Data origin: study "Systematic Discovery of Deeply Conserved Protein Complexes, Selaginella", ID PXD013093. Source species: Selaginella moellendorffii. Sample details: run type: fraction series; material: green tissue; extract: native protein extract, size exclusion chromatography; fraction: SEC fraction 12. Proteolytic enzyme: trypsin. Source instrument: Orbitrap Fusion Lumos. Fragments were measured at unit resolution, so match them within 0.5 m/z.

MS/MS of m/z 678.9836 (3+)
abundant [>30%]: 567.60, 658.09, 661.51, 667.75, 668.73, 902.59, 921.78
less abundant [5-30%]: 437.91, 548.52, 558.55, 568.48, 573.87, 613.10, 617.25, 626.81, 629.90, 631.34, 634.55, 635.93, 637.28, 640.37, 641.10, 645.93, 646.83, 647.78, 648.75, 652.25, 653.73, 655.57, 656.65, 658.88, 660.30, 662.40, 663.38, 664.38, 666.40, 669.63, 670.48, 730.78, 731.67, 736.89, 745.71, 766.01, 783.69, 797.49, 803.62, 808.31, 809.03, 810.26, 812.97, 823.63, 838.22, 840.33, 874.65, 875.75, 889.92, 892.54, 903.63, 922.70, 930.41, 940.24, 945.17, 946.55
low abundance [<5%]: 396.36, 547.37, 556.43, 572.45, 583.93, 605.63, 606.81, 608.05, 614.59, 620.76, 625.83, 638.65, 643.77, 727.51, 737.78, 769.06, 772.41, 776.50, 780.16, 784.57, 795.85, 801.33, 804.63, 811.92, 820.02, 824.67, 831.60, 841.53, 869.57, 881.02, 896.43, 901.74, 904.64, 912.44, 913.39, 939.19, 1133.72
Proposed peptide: SAEEEEKVPGSSEETEAVK, very high
Formula: C83H135N21O38; Calculated mass: 2033.9277 Da; Bond coverage: 7 of 18; Precursor neutral mass: 2033.929 Da
Explained peaks: 547.37 is y5, 892.54 is y8, 567.60 is y11^2, 617.25 is y12^2, 745.71 is y14^2, 874.65 is y16^2, 902.59 is b8, 945.17 is b18^2, 903.63 is b8 iso1